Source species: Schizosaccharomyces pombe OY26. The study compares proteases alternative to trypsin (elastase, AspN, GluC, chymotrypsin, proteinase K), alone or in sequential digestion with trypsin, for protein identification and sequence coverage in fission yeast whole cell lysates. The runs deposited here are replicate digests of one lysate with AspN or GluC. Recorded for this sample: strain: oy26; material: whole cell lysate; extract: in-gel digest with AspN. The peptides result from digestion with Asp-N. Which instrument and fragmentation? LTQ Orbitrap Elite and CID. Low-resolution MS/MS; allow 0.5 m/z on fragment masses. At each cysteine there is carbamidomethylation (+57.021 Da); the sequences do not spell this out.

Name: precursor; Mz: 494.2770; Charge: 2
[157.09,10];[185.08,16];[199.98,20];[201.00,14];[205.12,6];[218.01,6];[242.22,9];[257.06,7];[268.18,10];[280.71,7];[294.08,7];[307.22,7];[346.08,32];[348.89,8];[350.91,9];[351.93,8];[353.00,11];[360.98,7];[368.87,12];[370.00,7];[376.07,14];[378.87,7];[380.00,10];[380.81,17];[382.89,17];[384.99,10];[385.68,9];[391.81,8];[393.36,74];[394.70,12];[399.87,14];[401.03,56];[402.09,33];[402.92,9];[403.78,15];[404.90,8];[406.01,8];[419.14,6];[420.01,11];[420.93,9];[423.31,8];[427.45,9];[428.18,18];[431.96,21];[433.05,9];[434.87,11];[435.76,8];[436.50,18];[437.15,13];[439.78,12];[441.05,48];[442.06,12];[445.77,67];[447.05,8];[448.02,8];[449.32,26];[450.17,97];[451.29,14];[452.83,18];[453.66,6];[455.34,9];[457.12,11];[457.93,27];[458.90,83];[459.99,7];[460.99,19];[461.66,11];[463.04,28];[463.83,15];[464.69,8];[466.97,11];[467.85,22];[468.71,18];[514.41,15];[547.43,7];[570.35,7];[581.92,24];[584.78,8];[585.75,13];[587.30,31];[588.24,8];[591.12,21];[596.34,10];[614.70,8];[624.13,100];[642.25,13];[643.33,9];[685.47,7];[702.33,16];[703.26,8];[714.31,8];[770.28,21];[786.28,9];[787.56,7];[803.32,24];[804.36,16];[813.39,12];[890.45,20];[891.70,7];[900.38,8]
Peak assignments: 185.08 [b2]; 199.98 [y2-H2O]; 218.01 [y2]; 294.08 [y5^2]; 346.08 [y3]; 401.03 [b4]; 445.77 [y8^2]; 450.17 [b8^2]; 457.12 [y4-NH3]; 587.30 [y5]; 588.24 [y5+i]; 624.13 [b6-H2O]; 642.25 [b6]; 702.33 [y6]; 703.26 [y6+i]; 770.28 [b7]; 786.28 [y7-NH3]; 803.32 [y7]; 890.45 [y8]
Proposed sequence: PSTDLKKQA (99%)
Theoretical neutral mass: 986.5397 Da
Precursor mass error: -0.2 ppm
Intensity explained: 33%
Bonds covered: 7 of 8
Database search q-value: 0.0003
Source protein: Polyadenylate-binding protein, cytoplasmic and nuclear (pab1, P31209)
Residues: 2-10
Species: Schizosaccharomyces pombe
Order taken from the database: L5-K6